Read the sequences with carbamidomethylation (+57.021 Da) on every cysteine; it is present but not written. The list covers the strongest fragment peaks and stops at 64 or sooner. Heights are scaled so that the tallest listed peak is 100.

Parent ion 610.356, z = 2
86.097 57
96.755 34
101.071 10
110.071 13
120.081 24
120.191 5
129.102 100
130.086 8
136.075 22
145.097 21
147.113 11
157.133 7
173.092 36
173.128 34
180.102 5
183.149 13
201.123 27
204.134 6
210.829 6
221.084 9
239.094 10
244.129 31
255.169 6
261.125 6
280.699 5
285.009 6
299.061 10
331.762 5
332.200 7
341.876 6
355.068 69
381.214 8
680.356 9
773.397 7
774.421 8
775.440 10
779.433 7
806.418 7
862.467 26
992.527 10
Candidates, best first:
1. KVVNVAVESFK (confidence 0.90)
Formula: C56H94N14O16 | Monoisotopic mass: 1218.6972 Da | Intensity explained: 26% | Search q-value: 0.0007 | Stretches of unproven order: K1-V2, V3-N4, A6-E8, S9-F10
Fragment ions: 120.081 -> imm. F, 129.102 -> y1-H2O, 130.086 -> y1-NH3, 147.113 -> y1, 381.214 -> y3, 680.356 -> y6, 779.433 -> y7, 992.527 -> y9

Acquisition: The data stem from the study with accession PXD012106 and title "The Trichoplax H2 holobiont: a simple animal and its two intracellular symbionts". Taxon: Trichoplax sp. H2. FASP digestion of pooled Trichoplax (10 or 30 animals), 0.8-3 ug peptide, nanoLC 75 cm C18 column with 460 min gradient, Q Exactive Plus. Sample conditions: material: whole animals. The sample was digested using trypsin. The method of fragmentation was HCD.